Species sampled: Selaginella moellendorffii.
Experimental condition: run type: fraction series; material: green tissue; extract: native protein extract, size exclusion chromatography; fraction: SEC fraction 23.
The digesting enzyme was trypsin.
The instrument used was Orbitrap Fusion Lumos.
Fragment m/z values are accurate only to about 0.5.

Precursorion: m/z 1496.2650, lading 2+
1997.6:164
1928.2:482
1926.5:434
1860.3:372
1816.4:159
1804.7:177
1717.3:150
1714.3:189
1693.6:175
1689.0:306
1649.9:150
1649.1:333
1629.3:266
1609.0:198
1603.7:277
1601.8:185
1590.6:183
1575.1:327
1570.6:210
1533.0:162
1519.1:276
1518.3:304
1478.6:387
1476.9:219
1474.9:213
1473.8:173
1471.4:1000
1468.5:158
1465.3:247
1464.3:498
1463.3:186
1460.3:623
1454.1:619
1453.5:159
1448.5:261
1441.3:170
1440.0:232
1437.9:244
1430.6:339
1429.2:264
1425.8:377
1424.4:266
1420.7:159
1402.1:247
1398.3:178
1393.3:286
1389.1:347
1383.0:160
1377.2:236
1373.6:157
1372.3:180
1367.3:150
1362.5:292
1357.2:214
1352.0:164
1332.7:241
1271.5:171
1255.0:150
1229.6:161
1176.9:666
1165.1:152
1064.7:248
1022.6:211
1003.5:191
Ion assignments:
  1176.9 y_11
  1389.1 y_13
  1575.1 y_15
  1860.3 y_18
Putative IDs: {"M(+15.99)DTDILGGLEAGIDSVLVLSGVTSLQDTR": 0.60, "something unlisted": 0.40}